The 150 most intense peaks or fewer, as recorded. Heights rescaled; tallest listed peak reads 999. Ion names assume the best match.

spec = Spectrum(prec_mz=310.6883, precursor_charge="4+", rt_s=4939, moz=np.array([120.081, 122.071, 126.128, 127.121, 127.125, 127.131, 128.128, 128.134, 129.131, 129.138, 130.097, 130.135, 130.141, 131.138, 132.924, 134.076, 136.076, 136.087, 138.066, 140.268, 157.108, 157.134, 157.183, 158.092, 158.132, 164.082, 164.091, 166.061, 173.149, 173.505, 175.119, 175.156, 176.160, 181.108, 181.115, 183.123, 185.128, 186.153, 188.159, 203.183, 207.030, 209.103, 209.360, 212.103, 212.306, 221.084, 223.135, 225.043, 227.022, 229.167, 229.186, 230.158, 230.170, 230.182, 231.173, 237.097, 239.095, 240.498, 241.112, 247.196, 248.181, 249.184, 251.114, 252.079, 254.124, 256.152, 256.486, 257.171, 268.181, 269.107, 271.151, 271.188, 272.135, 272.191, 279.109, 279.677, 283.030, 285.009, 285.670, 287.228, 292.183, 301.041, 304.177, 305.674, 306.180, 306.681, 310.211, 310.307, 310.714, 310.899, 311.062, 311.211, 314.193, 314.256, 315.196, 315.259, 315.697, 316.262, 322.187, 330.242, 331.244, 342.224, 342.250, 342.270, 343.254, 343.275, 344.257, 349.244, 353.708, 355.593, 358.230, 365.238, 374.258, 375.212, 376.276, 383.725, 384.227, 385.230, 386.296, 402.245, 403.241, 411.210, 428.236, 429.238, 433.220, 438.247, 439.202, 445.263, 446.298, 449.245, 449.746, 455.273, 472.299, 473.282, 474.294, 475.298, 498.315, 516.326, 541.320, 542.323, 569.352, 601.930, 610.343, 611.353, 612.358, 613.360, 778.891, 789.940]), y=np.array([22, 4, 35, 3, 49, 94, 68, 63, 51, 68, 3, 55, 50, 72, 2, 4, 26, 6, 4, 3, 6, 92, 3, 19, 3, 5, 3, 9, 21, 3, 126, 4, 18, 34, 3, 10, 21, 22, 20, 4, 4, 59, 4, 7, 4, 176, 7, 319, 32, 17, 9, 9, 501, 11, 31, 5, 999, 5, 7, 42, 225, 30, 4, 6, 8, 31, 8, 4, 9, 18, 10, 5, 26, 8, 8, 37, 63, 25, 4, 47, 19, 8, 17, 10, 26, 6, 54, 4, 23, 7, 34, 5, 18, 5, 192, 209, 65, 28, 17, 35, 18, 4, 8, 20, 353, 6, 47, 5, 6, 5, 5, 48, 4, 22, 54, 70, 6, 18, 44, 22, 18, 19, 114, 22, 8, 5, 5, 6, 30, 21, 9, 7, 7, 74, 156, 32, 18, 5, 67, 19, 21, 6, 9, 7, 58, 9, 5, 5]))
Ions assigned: 175.119 (y1+ +R), 445.263 (y3+ +NR), 223.135 (y3++), 279.677 (y4++ +I), 315.196 (y5++ +A), 383.725 (y6++ +H), 256.152 (y6+++), 449.245 (y7++ +M), 343.254 (b1+ +[+229.1629]-I), 474.294 (b2+ +M), 306.180 (b3++ +H), 157.108 (y1-H2O+), 158.092 (y1-NH3+), 314.193 (y2-NH3+), 428.236 (y3-NH3+), 541.320 (y4-NH3+), 612.358 (y5-NH3+), 375.212 (y6-NH3++), 315.259 (a1+), 446.298 (a2+), 322.187 (internal HAI), 455.273 (internal AINR), 230.170 (whole tag), 126.128 (reporter ion), 127.121 (reporter ion), 127.125 (reporter ion), 127.131 (reporter ion), 128.128 (reporter ion), 128.134 (reporter ion), 129.131 (reporter ion), 129.138 (reporter ion), 130.135 (reporter ion), 130.141 (reporter ion), 131.138 (reporter ion), 231.173 (whole tag isotope), 256.486 (y6+++ isotope), 306.681 (b3++ isotope), 315.697 (y5++ isotope), 316.262 (a1+ isotope), 344.257 (b1+ isotope), 384.227 (y6++ isotope), 429.238 (y3-NH3+ isotope), 449.746 (y7++ isotope), 475.298 (b2+ isotope), 542.323 (y4-NH3+ isotope), 613.360 (y5-NH3+ isotope)
Best hit: [+229.1629]-IMHAINRR
Confidence: very high, 99%
Share of listed intensity explained: 48% | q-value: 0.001 | Protein: Dipeptidyl peptidase 4 (DPP4, P27487) | Location: 590-597 | Neutral mass: 1238.724 Da | Stretches of unproven order: N6-R7

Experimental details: Sample from Homo sapiens. Sample details: material: lung tissue; clinical group: never-smoker lung adenocarcinoma without EGFR or ALK alteration; extract: tryptic peptides, high-pH reversed-phase fraction, global proteome; fraction: 18. Digest: trypsin. The instrument in this experiment was Q Exactive; ions were fragmented by HCD.